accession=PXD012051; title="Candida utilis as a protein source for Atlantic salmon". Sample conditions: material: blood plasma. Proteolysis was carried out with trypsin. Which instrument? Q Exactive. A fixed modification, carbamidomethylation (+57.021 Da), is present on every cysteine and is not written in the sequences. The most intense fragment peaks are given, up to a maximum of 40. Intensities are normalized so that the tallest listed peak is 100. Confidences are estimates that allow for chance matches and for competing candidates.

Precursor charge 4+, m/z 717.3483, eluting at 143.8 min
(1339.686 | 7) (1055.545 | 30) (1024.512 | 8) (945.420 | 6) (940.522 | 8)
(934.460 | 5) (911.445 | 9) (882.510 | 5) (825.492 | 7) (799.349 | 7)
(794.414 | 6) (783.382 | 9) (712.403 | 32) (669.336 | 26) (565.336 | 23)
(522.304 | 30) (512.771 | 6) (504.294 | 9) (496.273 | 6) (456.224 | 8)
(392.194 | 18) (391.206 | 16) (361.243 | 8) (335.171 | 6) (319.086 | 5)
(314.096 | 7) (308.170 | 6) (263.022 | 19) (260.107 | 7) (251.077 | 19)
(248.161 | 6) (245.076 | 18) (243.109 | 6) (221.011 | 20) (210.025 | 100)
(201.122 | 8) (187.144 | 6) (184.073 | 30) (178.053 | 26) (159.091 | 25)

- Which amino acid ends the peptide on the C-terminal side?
  Lysine, K.

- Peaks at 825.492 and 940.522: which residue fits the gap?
  The distance between the peaks is 115.030, which fits the residue mass of aspartate (D), 115.027.

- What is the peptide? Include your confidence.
  HGITIM[+15.9949]NQIDECVGNLDDLFGFLTK
Est. probability: 99%

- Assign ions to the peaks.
  y6 = 712.403 | b5 = 522.304 | y9 = 1055.545 | b6 = 669.336 | y5 = 565.336 | internal-DE = 245.076 | b7^2+ = 392.194 | b4-H2O = 391.206 | b5-H2O = 504.294 | b8 = 911.445 | b7 = 783.382 | b9 = 1024.512 | y3 = 361.243 | y8 = 940.522 | b8^2+ = 456.224 | y7 = 825.492 | y12 = 1339.686 | internal-CV = 260.107 | internal-NQ = 243.109 | b9^2+ = 512.771 | y2 = 248.161 | b6^2+ = 335.171 | b3 = 308.170